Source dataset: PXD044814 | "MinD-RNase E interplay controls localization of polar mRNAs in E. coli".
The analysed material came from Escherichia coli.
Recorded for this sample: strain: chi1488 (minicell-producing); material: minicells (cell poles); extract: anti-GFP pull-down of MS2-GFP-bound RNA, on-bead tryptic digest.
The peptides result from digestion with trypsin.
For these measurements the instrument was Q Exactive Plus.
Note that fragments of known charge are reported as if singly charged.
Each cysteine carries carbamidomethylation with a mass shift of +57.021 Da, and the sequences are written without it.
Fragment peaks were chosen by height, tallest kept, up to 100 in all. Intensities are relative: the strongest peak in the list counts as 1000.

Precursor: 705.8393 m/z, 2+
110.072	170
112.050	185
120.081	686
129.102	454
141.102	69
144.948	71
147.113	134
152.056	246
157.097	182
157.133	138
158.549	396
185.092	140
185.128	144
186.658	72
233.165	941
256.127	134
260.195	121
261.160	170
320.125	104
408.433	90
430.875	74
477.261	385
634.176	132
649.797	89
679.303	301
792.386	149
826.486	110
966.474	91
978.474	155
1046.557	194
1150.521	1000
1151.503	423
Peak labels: 120.081 (imm(F)) | 129.102 (y1-H2O+) | 147.113 (y1+) | 233.165 (a2+) | 261.160 (b2+) | 320.125 (int. FGD) | 679.303 (y6+) | 792.386 (y7+) | 978.474 (y8+) | 1150.521 (y10+)
Peptide: IFGDWLCETAAK 90%
Calculated monoisotopic mass: 1409.6649 Da
Precursor error: -0.6 ppm
Share of listed intensity explained: 53%
Species: Escherichia coli
Precursor neutral mass: 1409.664 Da